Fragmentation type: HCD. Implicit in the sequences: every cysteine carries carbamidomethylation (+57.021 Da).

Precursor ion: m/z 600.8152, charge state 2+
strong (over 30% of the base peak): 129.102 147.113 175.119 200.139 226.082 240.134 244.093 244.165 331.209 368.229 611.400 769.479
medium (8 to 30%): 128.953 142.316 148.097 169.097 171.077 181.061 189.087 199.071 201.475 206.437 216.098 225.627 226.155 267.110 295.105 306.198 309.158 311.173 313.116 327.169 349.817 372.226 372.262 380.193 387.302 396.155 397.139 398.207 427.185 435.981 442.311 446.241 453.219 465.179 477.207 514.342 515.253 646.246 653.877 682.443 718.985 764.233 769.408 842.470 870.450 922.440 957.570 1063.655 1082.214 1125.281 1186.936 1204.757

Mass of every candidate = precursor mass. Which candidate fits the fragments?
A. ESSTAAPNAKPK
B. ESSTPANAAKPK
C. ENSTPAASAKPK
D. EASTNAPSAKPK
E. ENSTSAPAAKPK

Option E: ENSTSAPAAKPK. Matching the b and y ions to the spectrum gives 3 for A, 4 for B, 4 for C, 3 for D and 6 for E.

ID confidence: 0.99
Peak labels:
| m/z | ion |
|---|---|
| 129.102 | y1-H2O |
| 147.113 | y1 |
| 216.098 | a2 |
| 226.082 | b2-H2O |
| 226.155 | y2-H2O |
| 240.134 | internal APA |
| 244.093 | b2 |
| 244.165 | y2 |
| 306.198 | y6 2+ |
| 311.173 | internal APAA |
| 313.116 | b3-H2O |
| 327.169 | internal SAPA |
| 368.229 | internal PAAK |
| 372.262 | y3 |
| 514.342 | y5 |